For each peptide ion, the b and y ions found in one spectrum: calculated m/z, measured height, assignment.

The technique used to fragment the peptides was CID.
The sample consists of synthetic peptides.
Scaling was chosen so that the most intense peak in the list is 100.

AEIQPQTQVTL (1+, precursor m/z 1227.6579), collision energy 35
* 442.230|2 b4
* 539.282|1 b5
* 561.324|2 y5
* 667.341|5 b6
* 768.389|22 b7
* 786.436|92 y7
* 896.447|33 b8
* 914.494|10 y8
* 995.516|100 b9
* 1027.578|5 y9
* 1096.563|48 b10

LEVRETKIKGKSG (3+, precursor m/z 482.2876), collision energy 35
* 163.071|6 y2
* 238.645|3 y5^2
* 243.134|19 b2
* 291.166|3 y3
* 295.187|19 y6^2
* 314.177|9 b5^2
* 342.202|4 b3
* 348.188|27 y4
* 359.235|7 y7^2
* 364.701|9 b6^2
* 409.758|87 y8^2
* 428.748|61 b7^2
* 476.283|82 y5
* 485.290|4 b8^2
* 498.303|6 b4
* 549.338|27 b9^2
* 552.330|10 y10^2
* 577.848|10 b10^2
* 589.367|58 y6
* 601.864|66 y11^2
* 627.346|73 b5
* 641.896|100 b11^2
* 666.386|33 y12^2
* 685.412|12 b12^2
* 717.462|3 y7
* 728.394|13 b6
* 818.509|3 y8
* 856.489|24 b7
* 969.573|7 b8

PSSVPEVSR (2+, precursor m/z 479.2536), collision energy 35
* 185.092|7 b2
* 262.151|1 y2
* 272.124|4 b3
* 294.161|12 y5^2
* 343.695|12 y6^2
* 361.219|3 y3
* 371.193|22 b4
* 468.245|1 b5
* 490.262|1 y4
* 587.315|100 y5
* 686.383|5 y6
* 696.356|1 b7
* 773.415|25 y7
* 783.388|1 b8
* 860.447|9 y8

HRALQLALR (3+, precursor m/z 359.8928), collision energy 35
* 147.587|7 b2^2
* 175.119|46 y1
* 180.124|1 y3^2
* 183.106|10 b3^2
* 236.666|4 y4^2
* 239.648|13 b4^2
* 288.203|26 y2
* 294.167|7 b2
* 300.695|2 y5^2
* 303.677|100 b5^2
* 365.204|4 b3
* 392.756|2 y7^2
* 395.738|19 b7^2
* 452.280|10 b8^2
* 470.806|35 y8^2
* 472.324|68 y4
* 478.288|20 b4
* 600.383|8 y5
* 606.347|14 b5
* 719.431|1 b6
* 784.504|1 y7
* 790.468|1 b7

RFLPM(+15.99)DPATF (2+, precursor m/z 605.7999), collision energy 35
* 267.134|12 y2
* 304.177|3 b2
* 417.261|70 b3
* 435.224|17 y4
* 437.218|2 b7^2
* 472.737|5 b8^2
* 514.314|14 b4
* 523.260|100 b9^2
* 550.251|5 y5
* 661.349|6 b5
* 776.376|33 b6
* 794.339|50 y7
* 907.423|3 y8
* 944.466|23 b8
* 1045.514|14 b9

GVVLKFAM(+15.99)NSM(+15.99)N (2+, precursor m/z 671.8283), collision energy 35
* 256.166|16 b3
* 280.096|24 y2
* 367.128|20 y3
* 369.250|32 b4
* 431.746|4 b8^2
* 481.171|40 y4
* 487.707|12 y8^2
* 488.768|24 b9^2
* 497.345|16 b5
* 532.284|52 b10^2
* 544.249|16 y9^2
* 593.783|40 y10^2
* 605.802|100 b11^2
* 628.207|68 y5
* 643.318|12 y11^2
* 644.413|36 b6
* 699.244|28 y6
* 715.450|64 b7
* 846.312|52 y7
* 862.486|100 b8
* 974.407|32 y8
* 976.528|56 b9
* 1063.560|64 b10
* 1087.491|12 y9
* 1210.596|20 b11

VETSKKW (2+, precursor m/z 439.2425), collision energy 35
* 205.097|10 y1
* 229.118|32 b2
* 325.187|20 y5^2
* 330.166|8 b3
* 333.192|5 y2
* 337.198|2 b6^2
* 389.708|19 y6^2
* 461.287|4 y3
* 545.293|3 b5
* 548.319|16 y4
* 649.367|100 y5
* 673.388|17 b6
* 778.409|8 y6

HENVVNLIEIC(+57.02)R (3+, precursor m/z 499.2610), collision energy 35
* 175.119|3 y1
* 289.142|3 y4^2
* 290.148|8 b5^2
* 335.150|9 y2
* 345.684|19 y5^2
* 347.169|12 b6^2
* 381.152|2 b3
* 402.226|6 y6^2
* 403.711|83 b7^2
* 448.234|27 y3
* 459.247|15 y7^2
* 460.253|88 b8^2
* 480.220|12 b4
* 524.775|18 b9^2
* 577.276|100 y4
* 579.289|22 b5
* 581.317|7 b10^2
* 661.332|5 b11^2
* 690.360|36 y5
* 693.331|25 b6
* 803.444|3 y6
* 806.416|33 b7
* 917.487|7 y7
* 919.500|4 b8
* 1048.542|2 b9